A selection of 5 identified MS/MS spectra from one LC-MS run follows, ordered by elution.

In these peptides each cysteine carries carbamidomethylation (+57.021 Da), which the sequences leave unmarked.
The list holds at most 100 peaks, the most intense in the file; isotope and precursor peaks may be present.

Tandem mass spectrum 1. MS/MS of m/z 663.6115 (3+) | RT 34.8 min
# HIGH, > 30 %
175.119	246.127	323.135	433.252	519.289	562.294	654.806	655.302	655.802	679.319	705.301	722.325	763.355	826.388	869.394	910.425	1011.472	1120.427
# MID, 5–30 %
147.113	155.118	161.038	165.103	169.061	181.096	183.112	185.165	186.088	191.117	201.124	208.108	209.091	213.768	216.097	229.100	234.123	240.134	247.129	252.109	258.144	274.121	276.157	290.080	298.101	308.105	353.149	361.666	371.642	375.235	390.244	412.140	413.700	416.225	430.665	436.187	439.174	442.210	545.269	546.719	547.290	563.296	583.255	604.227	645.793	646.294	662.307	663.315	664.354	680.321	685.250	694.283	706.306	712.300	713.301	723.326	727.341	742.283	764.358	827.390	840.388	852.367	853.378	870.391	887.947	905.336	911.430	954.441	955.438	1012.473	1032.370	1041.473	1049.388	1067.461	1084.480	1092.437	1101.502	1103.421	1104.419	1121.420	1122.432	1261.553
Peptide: CLCNHGYSGAFCESK[Carbamyl]R (probable, 90%)
Fragment matches:
175.12 y1
433.25 y3
562.29 y4
722.33 y5
361.67 y5++
869.39 y6
1084.48 y9
274.12 b2
685.25 b5
742.28 b6
371.64 b6++
905.34 b7
1049.39 b9
1120.43 b10
165.10 y2-NH3++
416.23 y3-NH3
545.27 y4-NH3
705.30 y5-NH3
353.15 y5-NH3++
852.37 y6-NH3
1067.46 y9-NH3
1032.37 b9-NH3
246.13 a2
1092.44 a10
216.10 int(SGA)
252.11 int(NH)
290.08 int(CE)
308.11 int(FC)
412.14 int(CNH)
247.13 a2 M+1
563.30 y4 M+1
706.31 y5-NH3 M+1
723.33 y5 M+1
853.38 y6-NH3 M+1
870.39 y6 M+1

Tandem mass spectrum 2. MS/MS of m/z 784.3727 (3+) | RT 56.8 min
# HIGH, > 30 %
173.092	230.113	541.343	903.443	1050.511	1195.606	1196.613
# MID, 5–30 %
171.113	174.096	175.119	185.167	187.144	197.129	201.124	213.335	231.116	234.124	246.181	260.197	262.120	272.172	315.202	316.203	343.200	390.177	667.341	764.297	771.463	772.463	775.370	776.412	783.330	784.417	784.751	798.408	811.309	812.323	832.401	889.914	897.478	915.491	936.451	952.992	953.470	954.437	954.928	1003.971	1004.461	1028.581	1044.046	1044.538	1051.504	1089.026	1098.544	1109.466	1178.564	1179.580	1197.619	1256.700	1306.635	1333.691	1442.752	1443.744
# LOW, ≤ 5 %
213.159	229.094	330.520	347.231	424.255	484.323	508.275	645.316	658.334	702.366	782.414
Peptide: TAGIVEDN[Deamidated]SEHPSNVYNNFLK with an M+2 precursor (probable, 85%)
Fragment matches:
260.20 y2
798.41 y6
897.48 y7
1098.54 y9
1195.61 y10
832.40 y14++
889.91 y15++
954.44 y16++
1003.97 y17++
1089.03 y19++
173.09 b2
230.11 b3
343.20 b4
1178.56 y10-NH3
658.33 y11-NH3++
424.26 b5-H2O
315.20 a4
174.10 b2 M+1
231.12 b3 M+1
316.20 a4 M+1
1196.61 y10 M+1
1197.62 y10 M+2

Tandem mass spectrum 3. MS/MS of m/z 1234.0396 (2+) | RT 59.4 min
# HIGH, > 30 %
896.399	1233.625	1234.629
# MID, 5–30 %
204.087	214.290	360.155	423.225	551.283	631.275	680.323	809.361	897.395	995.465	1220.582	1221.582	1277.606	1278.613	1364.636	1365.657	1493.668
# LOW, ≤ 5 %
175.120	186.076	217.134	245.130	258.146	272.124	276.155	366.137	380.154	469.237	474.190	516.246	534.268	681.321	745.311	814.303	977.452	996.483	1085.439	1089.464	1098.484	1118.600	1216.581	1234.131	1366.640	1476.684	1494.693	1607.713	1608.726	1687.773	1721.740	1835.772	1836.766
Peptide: VGDPFDNNNESGPQVSEEQFEK with an M+1 precursor (confident, 98%)
Fragment matches:
276.16 y2
423.23 y3
551.28 y4
680.32 y5
809.36 y6
896.40 y7
995.47 y8
1220.58 y10
1277.61 y11
1364.64 y12
1493.67 y13
1607.71 y14
1721.74 y15
1835.77 y16
272.12 b3
516.25 b5
631.28 b6
745.31 b7
258.15 y2-H2O
977.45 y8-H2O
1089.46 y19-NH3++
217.13 int(PF-CO)
245.13 int(PF)
360.16 int(DPF)
681.32 y5 M+1
897.40 y7 M+1
1221.58 y10 M+1
1278.61 y11 M+1
1608.73 y14 M+1
1836.77 y16 M+1

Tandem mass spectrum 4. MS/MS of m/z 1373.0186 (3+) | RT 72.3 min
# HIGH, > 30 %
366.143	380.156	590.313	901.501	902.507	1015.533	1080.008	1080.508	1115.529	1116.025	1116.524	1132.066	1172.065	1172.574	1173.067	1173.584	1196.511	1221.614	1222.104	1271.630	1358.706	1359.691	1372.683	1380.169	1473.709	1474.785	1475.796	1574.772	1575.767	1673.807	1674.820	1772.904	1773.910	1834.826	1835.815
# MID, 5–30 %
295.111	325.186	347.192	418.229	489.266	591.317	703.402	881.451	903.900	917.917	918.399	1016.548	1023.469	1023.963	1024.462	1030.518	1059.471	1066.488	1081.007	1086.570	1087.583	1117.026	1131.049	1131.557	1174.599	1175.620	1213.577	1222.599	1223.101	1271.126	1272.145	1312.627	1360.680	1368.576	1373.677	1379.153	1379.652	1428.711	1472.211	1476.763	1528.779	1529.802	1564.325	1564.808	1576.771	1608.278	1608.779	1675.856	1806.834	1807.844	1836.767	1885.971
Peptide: YMATDSFTAAHGDRPNVPNIAIVVTDGQSANPTLTAAEAK with an M+2 precursor (confident, 99%)
Fragment matches:
347.19 y3
418.23 y4
489.27 y5
590.31 y6
703.40 y7
901.50 y9
1015.53 y10
1086.57 y11
1358.71 y14
1473.71 y15
1574.77 y16
1673.81 y17
1772.90 y18
1885.97 y19
1528.78 y30++
1564.33 y31++
295.11 b2
366.14 b3
1196.51 b11
1368.58 b13
1834.83 b17
917.92 b17++
1023.47 b19++
1080.01 b20++
1115.53 b21++
1172.07 b22++
1221.61 b23++
1271.13 b24++
1379.15 b26++
1312.63 b25-H2O++
1806.83 a17
325.19 int(PNI)
591.32 y6 M+1
902.51 y9 M+1
1023.96 b19++ M+1
1024.46 b19++ M+2
1080.51 b20++ M+1
1081.01 b20++ M+2
1116.03 b21++ M+1
1116.52 b21++ M+2
1117.03 b21++ M+3
1172.57 b22++ M+1
1173.07 b22++ M+2
1271.63 b24++ M+1
1379.65 b26++ M+1
1575.77 y16 M+1
1576.77 y16 M+2
1674.82 y17 M+1
1773.91 y18 M+1
1807.84 a17 M+1
1835.82 b17 M+1

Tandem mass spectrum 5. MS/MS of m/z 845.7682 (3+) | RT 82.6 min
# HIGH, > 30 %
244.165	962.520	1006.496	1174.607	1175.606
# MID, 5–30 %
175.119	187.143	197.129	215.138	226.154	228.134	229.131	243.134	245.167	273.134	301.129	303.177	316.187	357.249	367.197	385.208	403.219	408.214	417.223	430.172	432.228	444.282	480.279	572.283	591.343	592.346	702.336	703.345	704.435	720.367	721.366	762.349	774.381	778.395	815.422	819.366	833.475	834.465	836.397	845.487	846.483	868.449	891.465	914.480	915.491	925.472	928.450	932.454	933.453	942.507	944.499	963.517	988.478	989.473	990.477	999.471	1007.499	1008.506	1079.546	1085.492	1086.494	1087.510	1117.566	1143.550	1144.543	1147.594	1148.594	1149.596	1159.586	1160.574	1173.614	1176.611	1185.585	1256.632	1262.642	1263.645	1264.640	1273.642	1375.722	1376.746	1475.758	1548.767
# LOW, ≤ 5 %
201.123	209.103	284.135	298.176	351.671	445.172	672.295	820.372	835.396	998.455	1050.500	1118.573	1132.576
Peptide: KGSINM[Oxidation]DGLGK[Carbamyl]INWEELFSLPK (probable, 90%)
Fragment matches:
244.17 y2
357.25 y3
444.28 y4
591.34 y5
704.44 y6
833.48 y7
962.52 y8
1148.59 y9
1262.64 y10
1375.72 y11
762.35 b7
819.37 b8
932.45 b9
989.47 b10
1160.57 b11
1273.64 b12
226.15 y2-H2O
944.50 y8-H2O
868.45 b9-CH4SO
925.47 b10-CH4SO
1143.55 b11-NH3
572.28 b11-NH3++
1256.63 b12-NH3
778.40 b14-H2O++
1132.58 a11
228.13 int(GLG)
298.18 int(SLP)
430.17 int(NWE)
445.17 int(WEE)
245.17 y2 M+1
592.35 y5 M+1
820.37 b8 M+1
933.45 b9 M+1
963.52 y8 M+1
990.48 b10 M+1
1149.60 y9 M+1
1263.65 y10 M+1
1264.64 y10 M+2

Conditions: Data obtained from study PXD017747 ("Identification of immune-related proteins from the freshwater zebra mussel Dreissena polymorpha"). Sample organism: Dreissena polymorpha. Protein cleavage by trypsin. Measurements were performed with Q Exactive HF as the instrument.